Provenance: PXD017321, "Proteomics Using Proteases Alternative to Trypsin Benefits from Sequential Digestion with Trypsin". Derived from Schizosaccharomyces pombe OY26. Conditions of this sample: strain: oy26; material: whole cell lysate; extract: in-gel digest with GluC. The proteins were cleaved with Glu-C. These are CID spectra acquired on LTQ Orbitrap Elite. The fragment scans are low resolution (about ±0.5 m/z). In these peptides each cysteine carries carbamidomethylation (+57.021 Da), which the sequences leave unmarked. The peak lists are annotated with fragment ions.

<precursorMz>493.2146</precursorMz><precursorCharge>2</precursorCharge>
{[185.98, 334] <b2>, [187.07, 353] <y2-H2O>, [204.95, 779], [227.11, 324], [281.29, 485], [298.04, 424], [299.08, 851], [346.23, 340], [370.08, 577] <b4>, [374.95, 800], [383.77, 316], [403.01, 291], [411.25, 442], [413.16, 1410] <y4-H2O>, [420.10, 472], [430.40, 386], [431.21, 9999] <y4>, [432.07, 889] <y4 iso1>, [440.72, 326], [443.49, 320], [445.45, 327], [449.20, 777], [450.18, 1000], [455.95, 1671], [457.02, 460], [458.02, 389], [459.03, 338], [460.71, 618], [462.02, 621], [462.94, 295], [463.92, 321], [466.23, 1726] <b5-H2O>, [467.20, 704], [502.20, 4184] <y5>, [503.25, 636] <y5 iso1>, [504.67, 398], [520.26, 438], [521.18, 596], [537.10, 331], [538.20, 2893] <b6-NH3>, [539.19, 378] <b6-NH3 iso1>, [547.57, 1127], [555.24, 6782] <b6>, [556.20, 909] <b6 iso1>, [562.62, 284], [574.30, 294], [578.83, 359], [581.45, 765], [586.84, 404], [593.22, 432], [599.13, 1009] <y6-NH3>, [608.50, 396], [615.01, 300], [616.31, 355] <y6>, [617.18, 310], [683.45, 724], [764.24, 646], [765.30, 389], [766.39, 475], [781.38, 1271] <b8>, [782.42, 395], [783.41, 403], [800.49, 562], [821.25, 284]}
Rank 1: NAPSNAPEGE
ID confidence: 99%
PTMs: none
Formula: C39H60N12O18
Share of listed intensity explained: 58%
Bond coverage: 5 of 9
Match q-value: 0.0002
Protein: Checkpoint signal transducer rad24 (rad24, P42656)